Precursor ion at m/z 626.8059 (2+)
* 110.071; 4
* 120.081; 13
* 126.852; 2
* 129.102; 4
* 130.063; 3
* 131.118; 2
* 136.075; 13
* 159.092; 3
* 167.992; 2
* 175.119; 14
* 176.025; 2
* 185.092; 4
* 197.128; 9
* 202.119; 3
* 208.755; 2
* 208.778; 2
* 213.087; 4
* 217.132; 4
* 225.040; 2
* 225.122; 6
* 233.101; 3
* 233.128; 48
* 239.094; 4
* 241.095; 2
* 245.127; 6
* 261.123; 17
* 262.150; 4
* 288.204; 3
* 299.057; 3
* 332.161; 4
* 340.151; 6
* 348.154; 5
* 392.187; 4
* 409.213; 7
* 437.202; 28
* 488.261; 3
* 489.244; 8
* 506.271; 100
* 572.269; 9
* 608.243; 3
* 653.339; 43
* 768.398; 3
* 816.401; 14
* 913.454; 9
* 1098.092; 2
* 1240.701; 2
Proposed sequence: [Gln->pyro-Glu]-QLDPYFPFSR
Confidence: very strong, 99%
Runners-up: n/a
Molecular formula: C61H81N13O16
Monoisotopic mass: 1251.5924 Da
Cleavages seen: 7 of 9
Measured neutral mass: 1251.597 Da
Peaks accounted for:
* 110.071; 4 (n/a)
* 120.081; 13 (Imm-F)
* 126.852; 2 (n/a)
* 129.102; 4 (n/a)
* 130.063; 3 (n/a)
* 131.118; 2 (n/a)
* 136.075; 13 (Imm-Y)
* 159.092; 3 (n/a)
* 167.992; 2 (n/a)
* 175.119; 14 (y1)
* 176.025; 2 (n/a)
* 185.092; 4 (internal DP-28)
* 197.128; 9 (a2)
* 202.119; 3 (n/a)
* 208.755; 2 (n/a)
* 208.778; 2 (n/a)
* 213.087; 4 (internal DP)
* 217.132; 4 (n/a)
* 225.040; 2 (n/a)
* 225.122; 6 (b2)
* 233.101; 3 (n/a)
* 233.128; 48 (internal PY-28)
* 239.094; 4 (n/a)
* 241.095; 2 (n/a)
* 245.127; 6 (y2-17)
* 261.123; 17 (internal PY)
* 262.150; 4 (y2)
* 288.204; 3 (n/a)
* 299.057; 3 (n/a)
* 332.161; 4 (internal PFS)
* 340.151; 6 (b3)
* 348.154; 5 (n/a)
* 392.187; 4 (n/a)
* 409.213; 7 (n/a)
* 437.202; 28 (b4)
* 488.261; 3 (y4-18)
* 489.244; 8 (y4-17)
* 506.271; 100 (y4)
* 572.269; 9 (n/a)
* 608.243; 3 (n/a)
* 653.339; 43 (y5)
* 768.398; 3 (n/a)
* 816.401; 14 (y6)
* 913.454; 9 (y7)
* 1098.092; 2 (n/a)
* 1240.701; 2 (n/a)

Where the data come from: The digesting enzyme was trypsin. Recorded with HCD fragmentation (instrument: Q Exactive).